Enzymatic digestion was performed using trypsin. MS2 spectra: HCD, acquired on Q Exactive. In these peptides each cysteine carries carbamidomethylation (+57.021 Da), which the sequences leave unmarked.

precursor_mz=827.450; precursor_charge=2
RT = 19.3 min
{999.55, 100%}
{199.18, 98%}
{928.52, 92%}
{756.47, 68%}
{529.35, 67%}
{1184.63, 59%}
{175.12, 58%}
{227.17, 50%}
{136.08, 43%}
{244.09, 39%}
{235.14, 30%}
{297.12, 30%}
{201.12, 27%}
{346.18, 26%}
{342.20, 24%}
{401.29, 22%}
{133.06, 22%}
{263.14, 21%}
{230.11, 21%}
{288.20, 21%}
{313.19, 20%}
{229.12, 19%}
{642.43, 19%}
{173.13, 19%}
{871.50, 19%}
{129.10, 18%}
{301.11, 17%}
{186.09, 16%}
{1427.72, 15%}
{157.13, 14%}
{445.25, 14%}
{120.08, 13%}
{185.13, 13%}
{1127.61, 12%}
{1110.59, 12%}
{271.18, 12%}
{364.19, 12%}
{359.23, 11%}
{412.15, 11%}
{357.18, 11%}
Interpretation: LLDQGQAGDNIGALVR[+14.0157] [0.30]
Annotated peaks: {"157.13": "AL-CO internal", "185.13": "AL internal", "186.09": "QG internal", "199.18": "a2", "201.12": "LD-CO internal", "227.17": "b2", "229.12": "LD internal", "244.09": "DQ internal", "271.18": "y2-NH3", "288.20": "y2", "301.11": "DQG internal", "342.20": "b3", "357.18": "LDQ internal", "401.29": "y3", "529.35": "y5", "642.43": "y6", "756.47": "y7", "871.50": "y8", "928.52": "y9", "999.55": "y10", "1110.59": "y11-NH3", "1127.61": "y11", "1184.63": "y12", "1427.72": "y14"}